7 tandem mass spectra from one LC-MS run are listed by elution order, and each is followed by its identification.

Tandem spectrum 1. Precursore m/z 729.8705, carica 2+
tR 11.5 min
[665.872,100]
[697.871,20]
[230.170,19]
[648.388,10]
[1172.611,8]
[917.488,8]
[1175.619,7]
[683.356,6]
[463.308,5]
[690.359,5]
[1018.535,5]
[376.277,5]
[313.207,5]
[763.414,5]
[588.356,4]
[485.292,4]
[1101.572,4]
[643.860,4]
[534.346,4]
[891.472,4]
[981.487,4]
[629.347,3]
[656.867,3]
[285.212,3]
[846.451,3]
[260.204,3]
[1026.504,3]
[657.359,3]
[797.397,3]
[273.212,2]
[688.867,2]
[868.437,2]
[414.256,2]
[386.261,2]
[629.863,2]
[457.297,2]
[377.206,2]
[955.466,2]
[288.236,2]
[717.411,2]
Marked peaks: 697.871 = parent-64(2+), 230.170 = cleaved tag, 648.388 = y4, 917.488 = y7-64, 463.308 = y2, 1018.535 = y8-64, 376.277 = y1, 763.414 = y5, 485.292 = b3-64, 534.346 = y3, 981.487 = y7, 846.451 = y6-64, 414.256 = b2-64, 377.206 = b1
Proposed sequence: [TMT6plex]-M[Oxidation]TAM[Oxidation]DNASK[TMT6plex]
Certainty: highly likely, 90%
Modified residues: a TMT 6/10/11-plex tag on the N-terminus, oxidation on M1, oxidation on M4 and a TMT 6/10/11-plex tag on K9
Precursor error: +0.3 ppm
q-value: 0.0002

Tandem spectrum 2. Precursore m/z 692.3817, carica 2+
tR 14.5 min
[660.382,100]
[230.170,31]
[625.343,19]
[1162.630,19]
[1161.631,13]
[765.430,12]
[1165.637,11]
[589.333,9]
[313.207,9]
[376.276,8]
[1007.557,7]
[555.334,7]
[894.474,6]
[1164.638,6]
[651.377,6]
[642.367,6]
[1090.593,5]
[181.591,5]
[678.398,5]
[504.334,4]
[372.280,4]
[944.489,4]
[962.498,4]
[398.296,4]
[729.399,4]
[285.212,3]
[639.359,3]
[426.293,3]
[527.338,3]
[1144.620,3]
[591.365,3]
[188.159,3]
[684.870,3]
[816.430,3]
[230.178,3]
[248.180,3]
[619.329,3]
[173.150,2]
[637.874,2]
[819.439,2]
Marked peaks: 660.382 = y4-18, 230.170 = cleaved tag, 765.430 = y5, 376.276 = y1, 1007.557 = y7, 555.334 = b3-64, 894.474 = y6, 642.367 = b4-64, 678.398 = y4, 504.334 = y2, 944.489 = b7-64, 729.399 = b5-64, 426.293 = b2-64, 591.365 = y3, 816.430 = b6-64, 619.329 = b3
Proposed sequence: [TMT6plex]-M[Oxidation]LESSSQK[TMT6plex]
Certainty: almost certain, 99%
Modified residues: a TMT 6/10/11-plex tag on the N-terminus, oxidation on M1 and a TMT 6/10/11-plex tag on K8
Precursor error: +0.5 ppm
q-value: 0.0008

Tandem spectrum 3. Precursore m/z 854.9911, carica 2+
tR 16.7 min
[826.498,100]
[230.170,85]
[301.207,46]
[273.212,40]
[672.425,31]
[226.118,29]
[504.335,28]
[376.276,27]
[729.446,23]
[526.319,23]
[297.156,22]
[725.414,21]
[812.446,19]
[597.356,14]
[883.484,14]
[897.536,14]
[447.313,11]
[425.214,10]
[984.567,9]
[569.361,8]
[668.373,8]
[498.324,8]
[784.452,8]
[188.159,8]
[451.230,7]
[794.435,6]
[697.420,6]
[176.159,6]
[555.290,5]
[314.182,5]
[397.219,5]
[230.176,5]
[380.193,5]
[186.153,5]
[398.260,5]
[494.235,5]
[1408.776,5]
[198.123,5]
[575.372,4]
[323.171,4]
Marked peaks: 826.498 = y7, 230.170 = cleaved tag, 301.207 = b1, 273.212 = a1, 672.425 = y5, 226.118 = internal PQ, 504.335 = y3, 376.276 = y1, 729.446 = y6, 526.319 = b3, 297.156 = internal PQA, 725.414 = b5, 812.446 = b6, 597.356 = b4, 883.484 = b7, 897.536 = y8, 447.313 = y2, 425.214 = internal PQAQ, 984.567 = y9, 569.361 = a4, 498.324 = a3, 784.452 = a6, 451.230 = internal PGPAGA, 794.435 = b6-18, 697.420 = a5, 380.193 = internal PGPAG, 398.260 = b2, 1408.776 = y13, 198.123 = internal PQ-28, 575.372 = y4, 323.171 = internal APGP
Proposed sequence: [TMT6plex]-APQAQSAPGPAGAK[TMT6plex]
Certainty: almost certain, 99%
Modified residues: a TMT 6/10/11-plex tag on the N-terminus and a TMT 6/10/11-plex tag on K14
Precursor error: +0.2 ppm
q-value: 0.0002
Species: Rattus norvegicus

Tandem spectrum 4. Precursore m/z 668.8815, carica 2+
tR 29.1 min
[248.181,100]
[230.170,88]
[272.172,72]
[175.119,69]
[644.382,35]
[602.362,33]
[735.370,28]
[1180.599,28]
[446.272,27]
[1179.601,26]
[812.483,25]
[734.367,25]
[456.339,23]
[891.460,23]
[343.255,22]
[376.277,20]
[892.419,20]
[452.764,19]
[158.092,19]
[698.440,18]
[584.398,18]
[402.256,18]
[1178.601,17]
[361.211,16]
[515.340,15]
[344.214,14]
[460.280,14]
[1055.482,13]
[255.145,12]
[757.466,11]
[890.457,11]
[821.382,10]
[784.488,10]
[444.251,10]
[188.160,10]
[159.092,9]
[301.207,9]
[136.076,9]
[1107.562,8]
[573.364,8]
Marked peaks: 230.170 = cleaved tag, 376.277 = y1, 361.211 = b1, 460.280 = b2, 573.364 = b3
Proposed sequence: [TMT6plex]-MVLSADDK[TMT6plex]
Certainty: highly likely, 90%
Modified residues: a TMT 6/10/11-plex tag on the N-terminus and a TMT 6/10/11-plex tag on K8
Precursor error: +0.8 ppm
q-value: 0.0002

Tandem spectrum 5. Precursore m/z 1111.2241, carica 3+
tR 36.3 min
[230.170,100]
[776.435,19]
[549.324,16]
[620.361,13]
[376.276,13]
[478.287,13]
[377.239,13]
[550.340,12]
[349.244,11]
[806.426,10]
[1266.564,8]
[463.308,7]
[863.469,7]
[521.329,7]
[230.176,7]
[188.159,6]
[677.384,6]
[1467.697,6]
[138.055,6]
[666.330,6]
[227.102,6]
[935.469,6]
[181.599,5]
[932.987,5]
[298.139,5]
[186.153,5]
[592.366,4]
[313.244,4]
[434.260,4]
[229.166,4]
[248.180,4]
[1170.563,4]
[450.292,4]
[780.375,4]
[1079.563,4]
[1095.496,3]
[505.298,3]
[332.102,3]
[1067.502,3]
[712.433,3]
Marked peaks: 230.170 = cleaved tag, 776.435 = y5, 549.324 = b3, 620.361 = b4, 376.276 = y1, 478.287 = b2, 377.239 = b1, 550.340 = y3, 349.244 = a1, 806.426 = b6, 1266.564 = b10, 463.308 = y2, 863.469 = y6, 521.329 = a3, 677.384 = b5, 1467.697 = y11, 227.102 = internal PE, 935.469 = b7, 932.987 = b13(2+), 298.139 = internal PEA, 592.366 = a4, 1170.563 = y8, 450.292 = a2, 1095.496 = b8, 332.102 = internal C[Carbamidomethyl]GN, 1067.502 = a8
Proposed sequence: [TMT6plex]-FTAAGEEC[Carbamidomethyl]GNIQK[TMT6plex]PEAC[Carbamidomethyl]FSPESSK[TMT6plex]
Certainty: almost certain, 99%
Modified residues: a TMT 6/10/11-plex tag on the N-terminus, carbamidomethylation on C8, a TMT 6/10/11-plex tag on K13, carbamidomethylation on C17 and a TMT 6/10/11-plex tag on K24
Precursor error: +1.1 ppm
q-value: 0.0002
Species: Rattus norvegicus

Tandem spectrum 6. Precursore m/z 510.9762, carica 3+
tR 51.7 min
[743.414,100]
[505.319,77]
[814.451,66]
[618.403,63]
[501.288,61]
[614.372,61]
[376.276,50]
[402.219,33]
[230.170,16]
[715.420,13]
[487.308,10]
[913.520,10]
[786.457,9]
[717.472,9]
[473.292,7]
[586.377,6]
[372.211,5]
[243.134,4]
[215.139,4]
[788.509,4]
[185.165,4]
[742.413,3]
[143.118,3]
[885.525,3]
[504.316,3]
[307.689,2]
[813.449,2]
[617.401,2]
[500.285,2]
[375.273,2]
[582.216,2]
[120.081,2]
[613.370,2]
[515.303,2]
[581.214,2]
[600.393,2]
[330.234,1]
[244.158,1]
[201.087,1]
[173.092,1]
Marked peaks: 743.414 = b5, 505.319 = y2, 814.451 = b6, 618.403 = y3, 501.288 = b3, 614.372 = b4, 376.276 = y1, 402.219 = b2, 230.170 = cleaved tag, 715.420 = a5, 487.308 = y2-18, 913.520 = b7, 786.457 = a6, 717.472 = y4, 473.292 = a3, 586.377 = a4, 243.134 = internal LE, 215.139 = internal LE-28, 788.509 = y5, 885.525 = a7, 600.393 = y3-18, 244.158 = y2-18(2+), 201.087 = internal EA, 173.092 = internal EA-28
Proposed sequence: [TMT6plex]-GDVLEAVLEK[TMT6plex]
Certainty: almost certain, 99%
Modified residues: a TMT 6/10/11-plex tag on the N-terminus and a TMT 6/10/11-plex tag on K10
Precursor error: -0.2 ppm
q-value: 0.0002
Species: Rattus norvegicus

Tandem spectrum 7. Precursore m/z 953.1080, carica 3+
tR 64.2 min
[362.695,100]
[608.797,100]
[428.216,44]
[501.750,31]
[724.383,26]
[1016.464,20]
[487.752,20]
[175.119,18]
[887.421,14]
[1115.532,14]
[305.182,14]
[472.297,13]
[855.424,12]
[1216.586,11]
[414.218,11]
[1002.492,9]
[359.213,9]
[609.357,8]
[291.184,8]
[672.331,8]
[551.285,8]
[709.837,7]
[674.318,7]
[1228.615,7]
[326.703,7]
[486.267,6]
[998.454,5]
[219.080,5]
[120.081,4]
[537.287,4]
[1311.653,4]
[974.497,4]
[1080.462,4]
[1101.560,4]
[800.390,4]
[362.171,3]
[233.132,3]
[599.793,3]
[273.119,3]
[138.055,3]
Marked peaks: 362.695 = b4(2+), 608.797 = b8(2+), 428.216 = b5(2+), 501.750 = b6(2+), 724.383 = b4, 1016.464 = y9-64, 175.119 = y1, 887.421 = y8-64, 1115.532 = y10-64, 305.182 = b3(2+), 472.297 = b2, 855.424 = b5, 1216.586 = b8, 1002.492 = b6, 359.213 = b1, 609.357 = b3, 672.331 = y6-64, 551.285 = b7(2+), 709.837 = b10(2+), 674.318 = b9(2+), 1228.615 = y11-64, 486.267 = y4-64, 219.080 = internal AM[Oxidation], 120.081 = Imm-F, 974.497 = a6, 1080.462 = y9, 1101.560 = b7, 800.390 = y7-64, 362.171 = internal FVD, 599.793 = b8-18(2+), 273.119 = y2-17
Proposed sequence: [TMT6plex]-ELHDMFVDMAM[Oxidation]LVESQGEM[Oxidation]IDR
Certainty: almost certain, 98%
Modified residues: a TMT 6/10/11-plex tag on the N-terminus, oxidation on M11 and oxidation on M19
Precursor error: +0.6 ppm
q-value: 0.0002
Species: Rattus norvegicus

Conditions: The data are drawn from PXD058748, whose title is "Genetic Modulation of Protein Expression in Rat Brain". The sample was obtained from Rattus norvegicus. Brain proteomes of two parental rat strains and 29 HXB/BXH recombinant inbred strains were profiled by TMT-based proteomics to map genetic regulation of protein expression. Runs are fractions of pooled TMT-labelled samples, so individual strains are mixed within each run. Experimental condition: material: whole brain. Digest: trypsin. Fragmentation was carried out by HCD, with Orbitrap Fusion as the instrument.